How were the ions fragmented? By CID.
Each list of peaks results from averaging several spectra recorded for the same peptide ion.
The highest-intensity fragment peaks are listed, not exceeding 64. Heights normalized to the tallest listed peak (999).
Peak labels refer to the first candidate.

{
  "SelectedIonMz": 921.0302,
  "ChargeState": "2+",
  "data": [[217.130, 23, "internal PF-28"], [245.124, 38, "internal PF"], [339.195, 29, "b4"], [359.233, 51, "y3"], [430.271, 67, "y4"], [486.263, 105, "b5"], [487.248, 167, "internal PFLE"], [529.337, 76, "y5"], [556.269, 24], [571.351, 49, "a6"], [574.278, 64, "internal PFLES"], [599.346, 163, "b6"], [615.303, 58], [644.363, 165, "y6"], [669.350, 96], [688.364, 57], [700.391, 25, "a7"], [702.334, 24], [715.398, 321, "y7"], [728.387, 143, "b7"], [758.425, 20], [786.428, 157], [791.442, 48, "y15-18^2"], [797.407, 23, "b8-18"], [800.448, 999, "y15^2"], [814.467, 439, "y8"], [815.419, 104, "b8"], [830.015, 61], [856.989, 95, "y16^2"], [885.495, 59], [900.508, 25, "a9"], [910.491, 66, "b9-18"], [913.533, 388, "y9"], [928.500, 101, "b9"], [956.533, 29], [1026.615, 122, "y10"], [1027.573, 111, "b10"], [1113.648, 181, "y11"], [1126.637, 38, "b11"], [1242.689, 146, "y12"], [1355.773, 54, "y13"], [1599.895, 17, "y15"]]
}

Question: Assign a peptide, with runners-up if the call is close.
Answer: GAIPFLESLVVADVAALR 0.99

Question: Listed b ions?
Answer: b4, b5, b6, b7, b8, b9, b10 and b11.

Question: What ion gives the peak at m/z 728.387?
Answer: m/z: 728.387 | Ion: b7 | Description: the first 7 residues (GAIPFLE), charge 1+